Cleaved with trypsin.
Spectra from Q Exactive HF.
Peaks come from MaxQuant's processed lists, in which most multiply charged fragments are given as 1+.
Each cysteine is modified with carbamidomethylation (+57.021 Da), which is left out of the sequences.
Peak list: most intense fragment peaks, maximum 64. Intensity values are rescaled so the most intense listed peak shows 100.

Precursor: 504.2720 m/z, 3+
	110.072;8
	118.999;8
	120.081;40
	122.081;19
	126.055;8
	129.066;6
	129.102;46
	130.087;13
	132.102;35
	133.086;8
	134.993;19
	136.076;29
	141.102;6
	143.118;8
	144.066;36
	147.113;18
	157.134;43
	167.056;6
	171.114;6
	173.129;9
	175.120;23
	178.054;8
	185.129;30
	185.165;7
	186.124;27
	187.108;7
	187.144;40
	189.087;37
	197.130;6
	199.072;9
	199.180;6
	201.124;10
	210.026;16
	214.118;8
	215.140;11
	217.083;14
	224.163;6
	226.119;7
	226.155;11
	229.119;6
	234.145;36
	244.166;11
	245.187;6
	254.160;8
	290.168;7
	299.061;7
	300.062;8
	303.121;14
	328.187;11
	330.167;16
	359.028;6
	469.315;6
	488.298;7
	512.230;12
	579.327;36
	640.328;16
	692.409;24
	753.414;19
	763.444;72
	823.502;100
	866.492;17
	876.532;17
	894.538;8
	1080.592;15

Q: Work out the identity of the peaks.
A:
m/z 147.113: y1
m/z 234.145: y2
m/z 512.230: y4
m/z 640.328: y5
m/z 753.414: y6
m/z 866.492: y7
m/z 1080.592: y9
m/z 217.083: b2
m/z 129.102: y1-H2O
m/z 130.087: y1-NH3
m/z 199.072: b2-H2O
m/z 189.087: a2
m/z 328.187: int. LDV
m/z 330.167: int. TLD
m/z 136.076: imm Y

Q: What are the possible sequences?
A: DTTLDVLLKYDSK
Estimated confidence: confident, 99%

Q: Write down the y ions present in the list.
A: y1, y2, y4, y5, y6, y7 and y9.

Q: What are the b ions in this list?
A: b2.

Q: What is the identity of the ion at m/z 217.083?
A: The peak at m/z 217.083 belongs to b2, i.e. the first 2 residues (DT), charge 1+.

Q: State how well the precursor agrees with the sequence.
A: A theoretical m/z of 504.2715 puts the error at +1.0 ppm.